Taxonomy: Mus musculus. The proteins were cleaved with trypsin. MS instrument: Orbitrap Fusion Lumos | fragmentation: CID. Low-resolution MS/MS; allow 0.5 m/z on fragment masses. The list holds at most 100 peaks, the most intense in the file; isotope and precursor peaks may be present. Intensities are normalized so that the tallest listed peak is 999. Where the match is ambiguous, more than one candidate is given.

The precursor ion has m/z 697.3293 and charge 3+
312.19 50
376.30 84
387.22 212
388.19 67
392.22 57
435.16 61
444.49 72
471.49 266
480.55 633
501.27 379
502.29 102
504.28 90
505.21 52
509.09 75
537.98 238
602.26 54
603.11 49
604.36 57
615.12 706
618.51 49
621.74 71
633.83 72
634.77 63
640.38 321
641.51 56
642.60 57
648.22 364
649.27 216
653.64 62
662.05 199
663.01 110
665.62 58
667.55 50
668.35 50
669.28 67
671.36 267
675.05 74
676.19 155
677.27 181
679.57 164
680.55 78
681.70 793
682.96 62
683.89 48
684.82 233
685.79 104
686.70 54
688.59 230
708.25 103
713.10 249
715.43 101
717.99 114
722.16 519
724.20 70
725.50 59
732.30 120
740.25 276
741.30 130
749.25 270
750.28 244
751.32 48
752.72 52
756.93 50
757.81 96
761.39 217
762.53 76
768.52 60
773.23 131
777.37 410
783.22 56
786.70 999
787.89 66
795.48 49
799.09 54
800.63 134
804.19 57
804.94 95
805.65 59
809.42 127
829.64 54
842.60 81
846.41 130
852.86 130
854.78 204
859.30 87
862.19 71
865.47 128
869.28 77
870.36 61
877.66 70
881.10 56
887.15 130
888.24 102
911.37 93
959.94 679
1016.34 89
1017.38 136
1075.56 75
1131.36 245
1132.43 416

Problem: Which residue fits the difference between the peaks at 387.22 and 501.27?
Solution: The gap is 114.05, which matches asparagine (N), residue mass 114.04.

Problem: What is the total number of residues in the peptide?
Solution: 15 residues.

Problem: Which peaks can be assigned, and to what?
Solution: 387.22: y3, 388.19: y3 isotope, 480.55: y8^2+, 501.27: y4, 502.29: y4 isotope, 537.98: y9^2+, 602.26: y10^2+, 615.12: b8^2+, 648.22: y5, 671.36: b9^2+, 676.19: y11^2+, 722.16: b10^2+ or b4-H2O, 732.30: y6-NH3, 740.25: b4, 741.30: b4 isotope, 749.25: y6, 757.81: y12^2+, 852.86: b12^2+, 859.30: a5, 865.47: y14^2+, 869.28: b5-H2O, 1016.34: b6, 1131.36: b7

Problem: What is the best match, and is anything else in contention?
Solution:
* (tmt)-MDTYFEDPLTFNPDR [99%]

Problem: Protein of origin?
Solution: Cholesterol 24-hydroxylase (Cyp46a1, Q9WVK8), residues 401 to 415.

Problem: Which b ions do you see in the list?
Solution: b4, b6, b7, b8, b9 and b12.

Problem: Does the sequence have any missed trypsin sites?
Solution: None.